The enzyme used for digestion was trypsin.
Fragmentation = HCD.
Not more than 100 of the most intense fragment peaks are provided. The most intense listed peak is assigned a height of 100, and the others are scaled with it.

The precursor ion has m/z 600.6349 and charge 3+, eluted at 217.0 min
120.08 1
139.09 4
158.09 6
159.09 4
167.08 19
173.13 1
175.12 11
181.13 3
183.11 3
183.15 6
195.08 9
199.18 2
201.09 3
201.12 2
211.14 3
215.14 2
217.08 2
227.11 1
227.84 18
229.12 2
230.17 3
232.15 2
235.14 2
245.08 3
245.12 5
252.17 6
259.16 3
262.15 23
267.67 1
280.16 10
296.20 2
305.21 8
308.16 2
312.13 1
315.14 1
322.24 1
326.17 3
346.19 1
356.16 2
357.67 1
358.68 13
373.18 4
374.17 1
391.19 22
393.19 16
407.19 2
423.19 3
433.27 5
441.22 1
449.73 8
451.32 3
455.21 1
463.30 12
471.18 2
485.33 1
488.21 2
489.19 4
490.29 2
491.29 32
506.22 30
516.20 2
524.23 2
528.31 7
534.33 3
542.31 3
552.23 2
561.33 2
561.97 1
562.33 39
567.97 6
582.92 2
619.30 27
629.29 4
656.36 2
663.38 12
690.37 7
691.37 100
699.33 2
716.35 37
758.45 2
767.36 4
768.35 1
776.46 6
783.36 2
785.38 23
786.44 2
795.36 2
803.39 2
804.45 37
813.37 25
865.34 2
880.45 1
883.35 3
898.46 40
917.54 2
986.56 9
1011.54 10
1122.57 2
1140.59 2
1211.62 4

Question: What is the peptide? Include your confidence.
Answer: [TMTpro]-WAELLS[Phospho]PLDESR
Probability: 99%

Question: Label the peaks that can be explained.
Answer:
mz,ion
158.09,y1-NH3
159.09,Imm-W
175.12,y1
183.15,internal-PL-CO
201.09,internal-AE
201.12,internal-LD-CO
211.14,internal-PL
217.08,internal-ES
229.12,internal-LD
245.08,internal-DE
245.12,y2-NH3
262.15,y2
305.21,whole tag
326.17,internal-PLD
358.68,y6 2+
373.18,y3-H2O
374.17,y3-NH3
391.19,y3
393.19,y7-H3PO4 2+
449.73,y8-H3PO4 2+
455.21,internal-PLDE
463.30,a1
488.21,y4-H2O
489.19,y4-NH3
491.29,b1
506.22,y4
534.33,a2
562.33,b2
567.97,prec-H3PO4 3+
619.30,y5
663.38,a3
691.37,b3
699.33,y6-NH3
716.35,y6
776.46,a4
785.38,y7-H3PO4
786.44,b4-H2O
804.45,b4
865.34,y7-H2O
883.35,y7
898.46,y8-H3PO4
917.54,b5
986.56,b6-H3PO4
1011.54,y9-H3PO4
1140.59,y10-H3PO4
1211.62,y11-H3PO4

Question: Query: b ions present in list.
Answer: b1, b2, b3, b4 and b5.

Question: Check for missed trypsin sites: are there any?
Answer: Missed sites: 0.

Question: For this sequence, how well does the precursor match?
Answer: Theory gives m/z 600.6349; the error is then +0.1 ppm.

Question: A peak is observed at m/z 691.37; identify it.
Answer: The ion observed at m/z 691.37 is b3. It represents the first 3 residues (WAE), charge 1+.